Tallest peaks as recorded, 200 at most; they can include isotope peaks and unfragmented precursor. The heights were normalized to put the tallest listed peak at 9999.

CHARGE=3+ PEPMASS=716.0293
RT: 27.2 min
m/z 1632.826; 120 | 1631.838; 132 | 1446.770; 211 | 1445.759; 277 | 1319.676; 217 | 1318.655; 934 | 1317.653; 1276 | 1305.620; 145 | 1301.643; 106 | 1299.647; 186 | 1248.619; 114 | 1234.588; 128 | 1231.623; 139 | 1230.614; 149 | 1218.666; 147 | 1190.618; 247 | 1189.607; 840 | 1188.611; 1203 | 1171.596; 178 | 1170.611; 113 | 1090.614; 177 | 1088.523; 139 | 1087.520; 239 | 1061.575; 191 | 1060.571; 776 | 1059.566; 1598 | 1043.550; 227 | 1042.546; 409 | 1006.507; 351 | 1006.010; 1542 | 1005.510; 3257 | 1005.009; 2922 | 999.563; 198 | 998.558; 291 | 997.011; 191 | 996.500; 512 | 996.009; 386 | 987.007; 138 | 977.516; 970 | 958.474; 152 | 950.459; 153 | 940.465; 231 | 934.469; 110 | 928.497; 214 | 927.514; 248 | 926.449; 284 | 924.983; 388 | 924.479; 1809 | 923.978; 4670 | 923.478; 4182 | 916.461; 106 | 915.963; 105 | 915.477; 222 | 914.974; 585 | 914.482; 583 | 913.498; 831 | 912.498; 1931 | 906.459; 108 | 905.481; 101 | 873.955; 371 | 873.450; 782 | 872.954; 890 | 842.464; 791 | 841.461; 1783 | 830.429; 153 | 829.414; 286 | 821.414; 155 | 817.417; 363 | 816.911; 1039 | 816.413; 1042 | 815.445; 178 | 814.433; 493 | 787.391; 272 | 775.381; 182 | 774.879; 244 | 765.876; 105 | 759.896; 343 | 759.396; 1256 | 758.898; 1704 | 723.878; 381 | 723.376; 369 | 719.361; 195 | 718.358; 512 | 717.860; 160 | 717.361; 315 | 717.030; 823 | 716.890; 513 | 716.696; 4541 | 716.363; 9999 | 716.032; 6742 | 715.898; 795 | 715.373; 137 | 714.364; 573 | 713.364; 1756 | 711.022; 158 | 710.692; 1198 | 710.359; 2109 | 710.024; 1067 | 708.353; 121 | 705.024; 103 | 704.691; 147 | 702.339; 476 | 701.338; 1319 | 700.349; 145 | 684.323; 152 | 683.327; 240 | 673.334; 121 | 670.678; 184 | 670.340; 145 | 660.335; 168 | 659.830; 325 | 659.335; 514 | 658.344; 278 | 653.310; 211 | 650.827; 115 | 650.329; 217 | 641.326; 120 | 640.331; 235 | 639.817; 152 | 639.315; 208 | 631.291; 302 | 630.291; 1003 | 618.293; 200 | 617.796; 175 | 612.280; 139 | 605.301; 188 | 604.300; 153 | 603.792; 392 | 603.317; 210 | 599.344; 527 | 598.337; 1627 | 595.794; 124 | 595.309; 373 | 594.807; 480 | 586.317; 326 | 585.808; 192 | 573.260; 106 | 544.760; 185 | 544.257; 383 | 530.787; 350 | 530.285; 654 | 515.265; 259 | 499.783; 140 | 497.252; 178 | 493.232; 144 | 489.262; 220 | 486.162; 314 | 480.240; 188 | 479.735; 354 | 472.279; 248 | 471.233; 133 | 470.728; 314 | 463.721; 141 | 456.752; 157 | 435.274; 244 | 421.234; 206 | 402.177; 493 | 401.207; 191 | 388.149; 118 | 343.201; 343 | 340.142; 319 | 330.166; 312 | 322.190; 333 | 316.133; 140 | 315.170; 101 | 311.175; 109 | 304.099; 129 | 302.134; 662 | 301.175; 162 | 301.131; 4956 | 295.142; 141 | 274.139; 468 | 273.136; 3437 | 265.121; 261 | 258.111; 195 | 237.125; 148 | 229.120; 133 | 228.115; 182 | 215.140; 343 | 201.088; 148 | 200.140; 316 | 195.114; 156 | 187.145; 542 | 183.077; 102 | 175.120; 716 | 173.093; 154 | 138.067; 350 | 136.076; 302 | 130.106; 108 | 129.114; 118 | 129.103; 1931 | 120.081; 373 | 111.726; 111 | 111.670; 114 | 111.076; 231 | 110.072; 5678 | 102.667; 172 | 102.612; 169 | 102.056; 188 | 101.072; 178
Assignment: HYTIDAKEEFAKDYIFR
Probability: 99%
Modifications: none
Elemental formula: C100H144N24O29
Theoretical neutral mass: 2145.0531 Da
Precursor mass error: +6.0 ppm
From protein: Argininosuccinate synthase (argG, P61527)
Location: 60-76
Neutral mass: 2145.066 Da
Residues the ladder does not order: none
Fragment matches:
m/z 102.056: imm(E)
m/z 110.072: imm(H)
m/z 111.076: imm(H)+i
m/z 120.081: imm(F)
m/z 129.114: imm(R)
m/z 136.076: imm(Y)
m/z 175.120: y1
m/z 187.145: internal TI-CO
m/z 200.140: internal AK
m/z 215.140: internal TI
m/z 229.120: internal ID
m/z 237.125: internal YT-CO
m/z 265.121: internal YT
m/z 273.136: a2
m/z 274.139: a2+i
m/z 301.131: b2
m/z 302.134: b2+i
m/z 315.170: internal DAK
m/z 322.190: y2
m/z 330.166: internal TID
m/z 401.207: internal TIDA
m/z 402.177: b3
m/z 421.234: y6^2
m/z 435.274: y3
m/z 456.752: y7^2
m/z 470.728: b8-H2O^2
m/z 471.233: b8-H2O^2+i
m/z 479.735: b8^2
m/z 480.240: b8^2+i
m/z 493.232: internal YTID
m/z 497.252: b4-H2O
m/z 515.265: b4
m/z 530.285: y8^2
m/z 530.787: y8^2+i
m/z 544.257: b9^2
m/z 544.760: b9^2+i
m/z 585.808: y9-H2O^2
m/z 594.807: y9^2
m/z 595.309: y9^2+i
m/z 598.337: y4
m/z 599.344: y4+i
m/z 612.280: b5-H2O
m/z 617.796: b10^2
m/z 618.293: b10^2+i
m/z 630.291: b5
m/z 631.291: b5+i
m/z 650.329: y10-H2O^2
m/z 650.827: y10-H2O^2+i
m/z 653.310: b11^2
m/z 659.335: y10^2
m/z 670.340: y16^3
m/z 670.678: y16^3+i
m/z 673.334: a6
m/z 683.327: b6-H2O
m/z 701.338: b6
m/z 702.339: b6+i
m/z 708.353: b12-H2O^2
m/z 710.024: parent-H2O^3
m/z 710.359: parent-NH3^3
m/z 710.692: parent-NH3^3+i
m/z 711.022: parent-NH3^3+2i
m/z 713.364: y5
m/z 714.364: y5+i
m/z 715.373: y5+2i
m/z 716.032: parent^3
m/z 716.363: parent^3+i
m/z 716.696: parent^3+2i
m/z 717.030: parent^3+3i
m/z 723.376: y11^2
m/z 723.878: y11^2+i
m/z 758.898: y12^2
m/z 759.396: y12^2+i
m/z 759.896: y12^2+2i
m/z 765.876: b13-H2O^2
m/z 774.879: b13^2
m/z 775.381: b13^2+i
m/z 816.413: y13^2
m/z 816.911: y13^2+i
m/z 817.417: y13^2+2i
m/z 829.414: b7
m/z 841.461: y6
m/z 842.464: y6+i
m/z 872.954: y14^2
m/z 873.450: y14^2+i
m/z 873.955: y14^2+2i
m/z 912.498: y7
m/z 913.498: y7+i
m/z 914.482: y15-H2O^2
m/z 923.478: y15^2
m/z 923.978: y15^2+i
m/z 924.479: y15^2+2i
m/z 924.983: y15^2+3i
m/z 940.465: b8-H2O
m/z 958.474: b8
m/z 996.009: y16-H2O^2
m/z 1005.009: y16^2
m/z 1005.510: y16^2+i
m/z 1006.010: y16^2+2i
m/z 1006.507: y16^2+3i
m/z 1042.546: y8-NH3
m/z 1043.550: y8-NH3+i
m/z 1059.566: y8
m/z 1060.571: y8+i
m/z 1061.575: y8+2i
m/z 1087.520: b9
m/z 1088.523: b9+i
m/z 1170.611: y9-H2O
m/z 1171.596: y9-NH3
m/z 1188.611: y9
m/z 1189.607: y9+i
m/z 1190.618: y9+2i
m/z 1234.588: b10
m/z 1299.647: y10-H2O
m/z 1305.620: b11
m/z 1317.653: y10
m/z 1318.655: y10+i
m/z 1445.759: y11
m/z 1446.770: y11+i
m/z 1631.838: y13

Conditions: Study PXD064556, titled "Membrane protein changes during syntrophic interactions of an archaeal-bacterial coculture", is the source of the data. Species listed for the study: Nitratidesulfovibrio vulgaris str. Hildenborough and Methanococcus maripaludis S2. Recorded for this sample: material: whole cells; medium: CCMA medium, anaerobic, 37 °C; time: stationary phase. Proteolysis was carried out with trypsin. Measured on Orbitrap Exploris 480 (HCD).